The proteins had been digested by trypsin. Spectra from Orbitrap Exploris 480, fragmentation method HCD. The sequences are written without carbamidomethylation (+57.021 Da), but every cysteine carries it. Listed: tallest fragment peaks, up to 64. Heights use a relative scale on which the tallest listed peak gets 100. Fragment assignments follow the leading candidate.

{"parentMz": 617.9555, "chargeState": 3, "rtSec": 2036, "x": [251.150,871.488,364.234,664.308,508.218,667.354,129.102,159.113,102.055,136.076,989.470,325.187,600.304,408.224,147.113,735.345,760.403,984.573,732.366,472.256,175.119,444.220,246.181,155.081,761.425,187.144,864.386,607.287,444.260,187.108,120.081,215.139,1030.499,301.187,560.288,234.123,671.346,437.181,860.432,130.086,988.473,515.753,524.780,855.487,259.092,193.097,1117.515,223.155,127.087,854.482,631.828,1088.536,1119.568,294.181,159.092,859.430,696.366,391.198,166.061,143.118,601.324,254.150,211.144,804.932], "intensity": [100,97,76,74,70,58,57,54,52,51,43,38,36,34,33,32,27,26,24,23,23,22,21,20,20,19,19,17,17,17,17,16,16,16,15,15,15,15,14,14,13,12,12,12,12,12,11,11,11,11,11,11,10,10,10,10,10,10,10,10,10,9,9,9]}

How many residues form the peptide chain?
Peptide length = 18 residues.

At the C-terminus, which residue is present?
Arginine, R.

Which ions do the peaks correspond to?
y1 +R (175.119) | y3 +M[Oxidation]D (437.181) | y4 +A (508.218) | y5 +V (607.287) | y6 +G (664.308) | y7 +A (735.345) | y8 +E (864.386) | b2 +GP (155.081) | b3 +V (254.150) | b8 (696.366) | b9 +Y (859.430) | b10 +E (988.473) | b11 +E (1117.515) | y4-CH4SO (444.220) | y7-CH4SO (671.346) | a2 (127.087) | int. GLGY (391.198) | imm E (102.055) | imm Y (136.076)

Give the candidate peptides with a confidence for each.
- GPVSQGLGYEEAGVAM[Oxidation]DR (prob. 0.99)